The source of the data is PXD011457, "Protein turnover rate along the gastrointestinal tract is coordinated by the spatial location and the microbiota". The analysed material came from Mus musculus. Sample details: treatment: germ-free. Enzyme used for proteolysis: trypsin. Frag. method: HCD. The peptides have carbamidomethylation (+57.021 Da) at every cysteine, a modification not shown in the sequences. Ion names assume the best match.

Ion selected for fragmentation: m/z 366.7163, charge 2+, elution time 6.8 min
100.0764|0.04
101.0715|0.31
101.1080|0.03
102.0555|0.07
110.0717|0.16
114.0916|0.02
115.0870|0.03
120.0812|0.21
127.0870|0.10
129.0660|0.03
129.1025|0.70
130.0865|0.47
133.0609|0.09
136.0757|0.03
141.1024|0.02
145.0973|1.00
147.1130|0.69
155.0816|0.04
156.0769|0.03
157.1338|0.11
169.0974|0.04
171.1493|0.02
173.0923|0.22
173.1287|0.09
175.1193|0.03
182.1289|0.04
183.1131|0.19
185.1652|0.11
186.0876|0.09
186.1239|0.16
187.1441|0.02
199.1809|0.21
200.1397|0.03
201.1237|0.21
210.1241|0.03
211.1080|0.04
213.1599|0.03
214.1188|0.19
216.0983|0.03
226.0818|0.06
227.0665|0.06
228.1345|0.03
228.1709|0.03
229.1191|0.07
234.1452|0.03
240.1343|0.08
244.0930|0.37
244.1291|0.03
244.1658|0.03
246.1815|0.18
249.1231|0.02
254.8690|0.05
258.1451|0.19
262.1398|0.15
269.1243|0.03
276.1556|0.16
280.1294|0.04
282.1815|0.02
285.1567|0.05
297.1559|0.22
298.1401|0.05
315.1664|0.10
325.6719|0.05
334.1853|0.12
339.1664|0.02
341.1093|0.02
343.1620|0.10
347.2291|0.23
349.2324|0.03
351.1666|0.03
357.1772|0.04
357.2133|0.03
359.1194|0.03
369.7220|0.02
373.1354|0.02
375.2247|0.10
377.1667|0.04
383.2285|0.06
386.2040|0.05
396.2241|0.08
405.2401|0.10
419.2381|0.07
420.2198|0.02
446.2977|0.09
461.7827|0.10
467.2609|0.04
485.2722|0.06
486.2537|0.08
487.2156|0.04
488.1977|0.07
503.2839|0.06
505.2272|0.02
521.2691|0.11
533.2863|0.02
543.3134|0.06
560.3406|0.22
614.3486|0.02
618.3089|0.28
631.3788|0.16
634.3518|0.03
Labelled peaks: 101.1080 imm K; 129.1025 y1-18; 130.0865 y1-17; 145.0973 a2; 147.1130 y1; 155.0816 b2-18; 173.0923 b2; 228.1709 y2-18; 246.1815 y2; 269.1243 b3-18; 285.1567 int ANV; 297.1559 int NVT-18; 315.1664 int NVT; 347.2291 y3; 386.2040 b4; 446.2977 y4; 543.3134 y5-17; 560.3406 y5; 614.3486 y6-17; 631.3788 y6
Top candidate: TANVTVK
Chance of being right: 99%
Runners-up: none close
Intensity explained: 43%
Backbone bonds with an ion: 6 of 6
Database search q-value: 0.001
From protein: Tight junction protein ZO-3 (Tjp3, Q9QXY1)
Position in protein: 84-90
Protein's organism: Mus musculus
Precursor neutral mass: 731.418 Da
Order not fixed by the main ion series: none